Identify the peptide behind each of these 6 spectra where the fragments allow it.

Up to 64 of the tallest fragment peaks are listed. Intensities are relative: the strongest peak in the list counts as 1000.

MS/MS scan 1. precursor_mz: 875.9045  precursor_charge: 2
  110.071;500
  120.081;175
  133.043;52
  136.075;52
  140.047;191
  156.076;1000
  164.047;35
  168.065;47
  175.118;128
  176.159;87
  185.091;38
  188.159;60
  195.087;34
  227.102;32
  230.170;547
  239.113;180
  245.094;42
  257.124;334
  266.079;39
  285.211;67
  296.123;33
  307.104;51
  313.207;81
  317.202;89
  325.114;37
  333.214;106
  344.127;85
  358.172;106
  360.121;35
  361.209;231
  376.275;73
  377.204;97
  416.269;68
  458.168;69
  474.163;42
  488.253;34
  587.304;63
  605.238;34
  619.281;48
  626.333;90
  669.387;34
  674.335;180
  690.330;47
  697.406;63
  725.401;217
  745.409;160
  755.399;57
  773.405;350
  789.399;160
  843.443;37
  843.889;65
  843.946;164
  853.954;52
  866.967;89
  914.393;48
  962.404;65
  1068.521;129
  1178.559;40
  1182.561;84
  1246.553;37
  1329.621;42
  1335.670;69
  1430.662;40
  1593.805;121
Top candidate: [+229.1629]-MPESVPM[+15.9949]DNFTTH
Posterior probability: 0.85
Next best: [+229.1629]-MPESVP[+15.9949]MDNFTTH, 0.10
Modifications: a TMT 6/10/11-plex tag on the N-terminus and oxidation on M7 | Cleavages seen: 9 of 12 | Residues whose order the peaks leave open: P2-E3, P6-D8
Marked peaks (best match): 156.076 [y1], 230.170 [cleaved tag], 110.071 [immonium H], 773.405 [b5], 257.124 [y2], 361.209 [b1], 239.113 [y2-H2O], 674.335 [b4], 120.081 [immonium F], 745.409 [a5], 1068.521 [b8-CH4SO], 358.172 [y3], 333.214 [a1], 1182.561 [b9-CH4SO], 587.304 [b3], 755.399 [b5-H2O], 619.281 [y5], 914.393 [y8-CH4SO], 1329.621 [b10-CH4SO], 245.094 [int(PM[+15.9949])], 474.163 [int(PM[+15.9949]DN)], 1246.553 [b9], 360.121 [int(PM[+15.9949]D)], 227.102 [int(PE)]

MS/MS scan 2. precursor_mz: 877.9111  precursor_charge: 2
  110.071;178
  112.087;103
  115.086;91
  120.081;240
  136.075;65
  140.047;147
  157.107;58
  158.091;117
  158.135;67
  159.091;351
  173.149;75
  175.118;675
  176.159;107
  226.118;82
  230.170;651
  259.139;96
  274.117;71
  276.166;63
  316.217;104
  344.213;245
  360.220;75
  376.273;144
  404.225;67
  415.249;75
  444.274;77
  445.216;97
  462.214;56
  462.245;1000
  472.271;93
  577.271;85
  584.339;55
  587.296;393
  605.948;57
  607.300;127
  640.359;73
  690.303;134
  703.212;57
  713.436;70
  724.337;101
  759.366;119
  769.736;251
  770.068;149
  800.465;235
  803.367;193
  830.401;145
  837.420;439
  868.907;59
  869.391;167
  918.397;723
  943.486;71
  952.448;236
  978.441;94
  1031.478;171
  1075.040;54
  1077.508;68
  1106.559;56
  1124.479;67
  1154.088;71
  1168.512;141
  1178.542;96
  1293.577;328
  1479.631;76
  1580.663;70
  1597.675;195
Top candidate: [+229.1629]-NQDTDDIFDWTR
Posterior probability: 0.99
Modifications: a TMT 6/10/11-plex tag on the N-terminus | Cleavages seen: 10 of 11 | Residues whose order the peaks leave open: T4-D5
Marked peaks: 462.245 [y3], 918.397 [b6], 175.118 [y1], 230.170 [cleaved tag], 837.420 [y6], 587.296 [b3], 159.091 [immonium W], 1293.577 [b9], 344.213 [b1], 120.081 [immonium F], 952.448 [y7], 803.367 [b5], 1031.478 [b7], 869.391 [prec-NH3 2+], 1168.512 [y9], 158.091 [y1-NH3], 316.217 [a1], 112.087 [immonium R-NH3], 724.337 [y5], 445.216 [y3-NH3], 259.139 [y2-NH3], 1178.542 [b8], 472.271 [b2], 577.271 [y4], 444.274 [a2], 276.166 [y2], 868.907 [prec-H2O 2+], 157.107 [y1-H2O]

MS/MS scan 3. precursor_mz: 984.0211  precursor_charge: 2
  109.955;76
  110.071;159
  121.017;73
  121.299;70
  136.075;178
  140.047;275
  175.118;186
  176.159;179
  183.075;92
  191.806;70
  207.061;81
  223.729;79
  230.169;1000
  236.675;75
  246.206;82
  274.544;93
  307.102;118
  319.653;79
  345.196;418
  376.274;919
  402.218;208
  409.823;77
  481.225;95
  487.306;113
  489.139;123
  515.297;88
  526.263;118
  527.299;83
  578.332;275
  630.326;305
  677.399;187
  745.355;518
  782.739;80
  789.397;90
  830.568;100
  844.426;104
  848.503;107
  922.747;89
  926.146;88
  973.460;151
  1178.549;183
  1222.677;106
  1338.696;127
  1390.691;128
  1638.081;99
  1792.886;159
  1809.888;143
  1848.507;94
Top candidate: [+229.1629]-DGIDDVEFGIVSDK[+229.1629]
Posterior probability: 0.99
Modifications: a TMT 6/10/11-plex tag on the N-terminus and a TMT 6/10/11-plex tag on K14 | Cleavages seen: 10 of 13 | Residues whose order the peaks leave open: F8-I10, S12-D13
Marked peaks: 230.169 [cleaved tag], 376.274 [y1], 745.355 [b5], 345.196 [b1], 630.326 [b4], 578.332 [y3], 402.218 [b2], 677.399 [y4], 973.460 [b7], 487.306 [a3], 1222.677 [y9], 844.426 [b6], 515.297 [b3]

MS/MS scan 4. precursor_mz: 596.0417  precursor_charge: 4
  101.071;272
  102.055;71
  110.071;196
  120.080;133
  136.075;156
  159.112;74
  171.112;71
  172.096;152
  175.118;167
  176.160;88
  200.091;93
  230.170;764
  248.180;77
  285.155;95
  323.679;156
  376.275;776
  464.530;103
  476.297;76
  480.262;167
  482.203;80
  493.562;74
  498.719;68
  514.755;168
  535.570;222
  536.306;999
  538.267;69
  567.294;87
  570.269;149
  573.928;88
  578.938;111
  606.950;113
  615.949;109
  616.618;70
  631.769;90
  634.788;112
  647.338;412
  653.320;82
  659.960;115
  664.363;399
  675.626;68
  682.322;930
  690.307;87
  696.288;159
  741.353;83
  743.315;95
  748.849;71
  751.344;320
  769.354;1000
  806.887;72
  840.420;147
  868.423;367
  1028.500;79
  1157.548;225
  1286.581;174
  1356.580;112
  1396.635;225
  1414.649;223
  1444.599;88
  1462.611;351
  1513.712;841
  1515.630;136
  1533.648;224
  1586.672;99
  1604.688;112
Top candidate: none found

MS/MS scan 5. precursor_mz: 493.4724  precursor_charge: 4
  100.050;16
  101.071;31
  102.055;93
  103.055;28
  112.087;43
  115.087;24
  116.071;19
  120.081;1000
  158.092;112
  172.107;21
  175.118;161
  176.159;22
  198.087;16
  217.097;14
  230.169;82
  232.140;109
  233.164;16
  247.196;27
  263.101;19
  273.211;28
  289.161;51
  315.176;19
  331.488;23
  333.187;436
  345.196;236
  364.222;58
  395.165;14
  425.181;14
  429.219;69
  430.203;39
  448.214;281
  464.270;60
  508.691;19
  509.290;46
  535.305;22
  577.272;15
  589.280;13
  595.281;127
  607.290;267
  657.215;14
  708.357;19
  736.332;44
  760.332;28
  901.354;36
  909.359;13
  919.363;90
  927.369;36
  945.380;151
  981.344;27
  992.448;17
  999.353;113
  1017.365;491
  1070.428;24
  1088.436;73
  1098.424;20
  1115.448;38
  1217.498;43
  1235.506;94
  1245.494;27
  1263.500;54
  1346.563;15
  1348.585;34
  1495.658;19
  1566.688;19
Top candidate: [+229.1629]-DFDEQDVFLFDTGR with a calcium ion in place of two protons (+37.947 Da); the site is not settled
Posterior probability: 0.90
Marked peaks: 120.081 [immonium F], 1017.365 [b6], 333.187 [y3], 448.214 [y4], 607.290 [b3], 345.196 [b1], 175.118 [y1], 595.281 [y5], 999.353 [b6-H2O], 158.092 [y1-NH3], 232.140 [y2], 1235.506 [a8], 102.055 [immonium E], 230.169 [cleaved tag], 464.270 [a2], 1263.500 [b8], 736.332 [b4], 112.087 [immonium R-NH3], 430.203 [y4-H2O], 101.071 [immonium Q], 1245.494 [b8-H2O], 1098.424 [b7-H2O], 263.101 [int(FD)], 315.176 [y3-H2O], 1346.563 [y11-H2O], 577.272 [y5-H2O], 589.280 [b3-H2O]

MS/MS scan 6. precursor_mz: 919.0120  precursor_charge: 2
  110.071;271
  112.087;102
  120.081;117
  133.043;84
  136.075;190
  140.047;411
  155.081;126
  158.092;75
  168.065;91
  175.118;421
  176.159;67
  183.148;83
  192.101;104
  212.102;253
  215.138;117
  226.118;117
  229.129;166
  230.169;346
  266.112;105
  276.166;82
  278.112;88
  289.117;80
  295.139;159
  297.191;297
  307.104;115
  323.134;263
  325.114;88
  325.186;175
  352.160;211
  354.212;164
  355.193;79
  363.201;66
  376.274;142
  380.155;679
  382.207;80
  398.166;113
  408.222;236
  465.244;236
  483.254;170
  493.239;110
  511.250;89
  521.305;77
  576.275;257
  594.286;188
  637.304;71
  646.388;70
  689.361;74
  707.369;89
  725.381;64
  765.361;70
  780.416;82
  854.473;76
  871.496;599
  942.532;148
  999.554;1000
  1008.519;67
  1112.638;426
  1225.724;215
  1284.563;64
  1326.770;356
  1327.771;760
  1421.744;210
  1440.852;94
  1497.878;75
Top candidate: EGPGGITLIGAPQGTVLTR
Posterior probability: 0.99
Modifications: none | Cleavages seen: 10 of 18 | Residues whose order the peaks leave open: E1-G5, P12-Q13, G14-L17
Marked peaks: 999.554 [y10], 380.155 [b5-H2O], 871.496 [y8], 1112.638 [y11], 175.118 [y1], 1326.770 [y13], 323.134 [b4-H2O], 212.102 [int(GPG)], 1225.724 [y12], 594.286 [b7-H2O], 325.186 [int(PGGI)], 483.254 [a6], 942.532 [y9], 155.081 [int(GP)], 226.118 [int(PQ)], 215.138 [int(IT)], 398.166 [b5], 493.239 [b6-H2O], 266.112 [b3-H2O], 112.087 [immonium R-NH3], 511.250 [b6], 707.369 [b8-H2O], 276.166 [y2], 854.473 [y8-NH3], 158.092 [y1-NH3], 646.388 [y6], 725.381 [b8]

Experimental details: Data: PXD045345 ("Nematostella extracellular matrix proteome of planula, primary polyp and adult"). The sample was obtained from Nematostella vectensis. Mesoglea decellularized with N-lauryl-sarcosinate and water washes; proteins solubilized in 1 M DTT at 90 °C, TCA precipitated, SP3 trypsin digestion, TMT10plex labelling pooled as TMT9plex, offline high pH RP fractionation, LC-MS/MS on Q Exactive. Cleaved with trypsin. MS/MS acquired on Q Exactive.